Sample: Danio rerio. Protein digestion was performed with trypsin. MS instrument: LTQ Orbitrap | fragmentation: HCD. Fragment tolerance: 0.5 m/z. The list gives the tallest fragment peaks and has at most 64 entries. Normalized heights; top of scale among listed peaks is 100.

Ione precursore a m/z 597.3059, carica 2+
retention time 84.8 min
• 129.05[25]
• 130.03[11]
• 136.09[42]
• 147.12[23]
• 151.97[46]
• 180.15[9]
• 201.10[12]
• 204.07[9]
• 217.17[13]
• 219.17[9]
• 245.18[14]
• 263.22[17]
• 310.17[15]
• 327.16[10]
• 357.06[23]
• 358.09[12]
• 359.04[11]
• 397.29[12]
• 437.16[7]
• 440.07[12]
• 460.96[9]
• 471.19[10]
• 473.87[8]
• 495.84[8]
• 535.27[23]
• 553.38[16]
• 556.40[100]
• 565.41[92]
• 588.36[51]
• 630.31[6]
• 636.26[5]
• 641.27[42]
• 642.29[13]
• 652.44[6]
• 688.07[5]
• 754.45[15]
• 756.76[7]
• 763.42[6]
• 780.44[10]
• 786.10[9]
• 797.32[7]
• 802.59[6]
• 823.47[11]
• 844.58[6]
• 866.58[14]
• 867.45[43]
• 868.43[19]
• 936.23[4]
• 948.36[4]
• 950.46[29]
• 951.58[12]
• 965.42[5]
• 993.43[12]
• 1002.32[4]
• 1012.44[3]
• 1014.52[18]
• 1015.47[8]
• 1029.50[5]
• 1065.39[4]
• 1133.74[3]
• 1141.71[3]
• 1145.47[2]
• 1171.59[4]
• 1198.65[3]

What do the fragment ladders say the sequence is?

The precursor has m/z 597.3059 and charge 2+, which gives a neutral mass of 1192.597 Da.

y ladder (C-terminus first), start = water + proton (19.018):
y1 147.12: +128.10 = K/Q
y2 310.17: +163.05 = Y
y3 397.29: +87.12 = S
y5 641.27: +243.98 = tentatively D + E, or F + P, or L/I + M, or M(+15.99) + P, order unknown
y6 754.45: +113.18 = L/I
y7 867.45: +113.00 = L/I
y8 1014.52: +147.07 = tentatively F, or M(+15.99)
Final y -> MH+: 179.08 = residues left unassigned

The b-ion series, read from the N-terminus, with a start of 1.007 (one proton):
b ion 180.15: +179.14 = residues left unassigned
b ion 327.16: +147.01 = tentatively F, or M(+15.99)
b ion 440.07: +112.91 = L/I
b ion 553.38: +113.31 = L/I
b ion 797.32: +243.94 = tentatively D + E, or F + P, or L/I + M, or M(+15.99) + P, order unknown
Remainder from the last b ion to MH+ minus water: 378.27 = residues left unassigned

Sequence with mass gaps: <gap 179.14><gap 147.01>LL<gap 243.94>SY(K/Q). Read L as L or I.

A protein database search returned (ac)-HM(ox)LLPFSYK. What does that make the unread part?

The gap of 179.14 is (ac)-H, calculated 179.069.
The gap of 147.01 is M(ox), calculated 147.035.
The gap of 243.94 is PF, calculated 244.121.
Its calculated mass is 1192.595 Da, and the precursor gives 1192.597.

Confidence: 85%
Peaks accounted for:
y1	147.12
y2	310.17
y3	397.29
y5	641.27
y6	754.45
y7	867.45
y8	1014.52
b1	180.15
b2	327.16
b3	440.07
b4	553.38
b6	797.32
y1-H2O	129.05
b4-H2O	535.27
b8-H2O	1029.50
a1	151.97
precursor-H2O++	588.36
imm Y	136.09
y5 13C	642.29
y7 13C	868.43
y8 13C	1015.47